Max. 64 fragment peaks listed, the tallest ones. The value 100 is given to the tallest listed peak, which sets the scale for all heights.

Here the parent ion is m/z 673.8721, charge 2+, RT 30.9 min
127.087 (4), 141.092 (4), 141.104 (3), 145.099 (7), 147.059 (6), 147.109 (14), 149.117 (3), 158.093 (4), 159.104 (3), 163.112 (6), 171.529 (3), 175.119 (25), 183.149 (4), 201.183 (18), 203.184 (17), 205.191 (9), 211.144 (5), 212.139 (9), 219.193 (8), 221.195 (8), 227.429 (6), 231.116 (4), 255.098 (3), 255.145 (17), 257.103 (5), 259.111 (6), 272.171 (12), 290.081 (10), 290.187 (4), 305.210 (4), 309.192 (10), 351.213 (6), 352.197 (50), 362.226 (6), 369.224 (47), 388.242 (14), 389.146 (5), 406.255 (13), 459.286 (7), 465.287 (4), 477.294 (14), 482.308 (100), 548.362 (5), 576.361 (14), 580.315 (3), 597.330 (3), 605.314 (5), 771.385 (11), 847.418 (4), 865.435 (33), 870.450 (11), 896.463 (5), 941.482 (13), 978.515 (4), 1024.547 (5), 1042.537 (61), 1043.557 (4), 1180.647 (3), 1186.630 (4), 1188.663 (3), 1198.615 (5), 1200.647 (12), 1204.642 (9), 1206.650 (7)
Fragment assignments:
175.12  y1
272.17  y2
369.22  y3
482.31  y4
597.33  y5
771.39  y6
870.45  y7
941.48  y8
406.26  b1
477.29  b2
576.36  b3
865.44  b5
978.52  b6
158.09  y1-NH3
255.15  y2-NH3
351.21  y3-H2O
352.20  y3-NH3
465.29  y4-NH3
580.32  y5-NH3
459.29  b2-H2O
847.42  b5-H2O
548.36  a3
183.15  int IP-CO
211.14  int IP
290.08  int C(+71.04)D
389.15  int VC(+71.04)D
305.21  cleaved tag
Leading candidate: (+304.21)-TAVC(+71.04)DIPPR (prob. 0.90)
Chemical formula: C51[13C]7H99N16[15N]O17S
Backbone bonds with an ion: 8 of 8
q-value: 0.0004

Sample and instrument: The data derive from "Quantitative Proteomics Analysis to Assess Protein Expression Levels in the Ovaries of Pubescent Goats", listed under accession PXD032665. The analysed material came from Capra hircus. Digestion was done with trypsin. Data acquired on Q Exactive HF.